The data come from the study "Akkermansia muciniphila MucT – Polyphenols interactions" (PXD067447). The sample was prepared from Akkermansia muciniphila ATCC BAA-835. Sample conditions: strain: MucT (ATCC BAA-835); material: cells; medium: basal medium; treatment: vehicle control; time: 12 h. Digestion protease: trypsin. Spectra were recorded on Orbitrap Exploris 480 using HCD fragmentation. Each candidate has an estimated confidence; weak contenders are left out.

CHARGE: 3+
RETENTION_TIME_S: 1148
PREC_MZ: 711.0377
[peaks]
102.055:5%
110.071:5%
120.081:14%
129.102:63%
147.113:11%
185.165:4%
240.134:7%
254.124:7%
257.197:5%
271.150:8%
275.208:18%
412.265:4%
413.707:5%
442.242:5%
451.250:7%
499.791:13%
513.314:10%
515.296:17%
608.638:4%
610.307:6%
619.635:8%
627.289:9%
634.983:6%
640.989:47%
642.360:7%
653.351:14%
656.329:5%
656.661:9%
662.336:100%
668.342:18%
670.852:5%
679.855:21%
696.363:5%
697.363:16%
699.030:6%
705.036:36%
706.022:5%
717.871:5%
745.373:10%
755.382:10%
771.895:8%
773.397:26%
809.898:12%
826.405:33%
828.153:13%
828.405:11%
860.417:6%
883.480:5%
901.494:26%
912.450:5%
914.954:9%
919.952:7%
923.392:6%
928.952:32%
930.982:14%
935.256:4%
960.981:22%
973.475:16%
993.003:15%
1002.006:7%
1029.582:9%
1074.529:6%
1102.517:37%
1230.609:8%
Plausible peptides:
1. NRPSLEEFEKKMETHKK (prob. 99%)
Calculated mass: 2130.0892 Da; Precursor mass error: +1.0 ppm; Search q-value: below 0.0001; Source protein: beta-N-acetylhexosaminidase (Amuc_1032, B2UQX3); Measured neutral mass: 2130.091 Da
Marked peaks: y1-H2O+ (129.102); b9+ (1102.517); parent-H2O+++ (705.036); b7+ (826.405); b15++ (928.952); y6+ (773.397); y7+ (901.494); b11++ (679.855); y2+ (275.208); y8++ (515.296); b6+ (697.363); b8+ (973.475); b16++ (993.003); y10++ (653.351); imm. F (120.081); y15++ (930.982); b13++ (809.898); y1+ (147.113); y6-H2O+ (755.382); y4+ (513.314); b12++ (745.373); y8+ (1029.582); b10+ (1230.609); b2+ (271.150); y7++ (451.250); b2-NH3+ (254.124); b15-H2O++ (919.952); y5+ (642.360); b14++ (860.417); imm. E (102.055); b11-H2O++ (670.852); y7-H2O+ (883.480); y2-H2O+ (257.197); b7++ (413.707); imm. H (110.071); y11++ (717.871); y7-H2O++ (442.242); y3+ (412.265)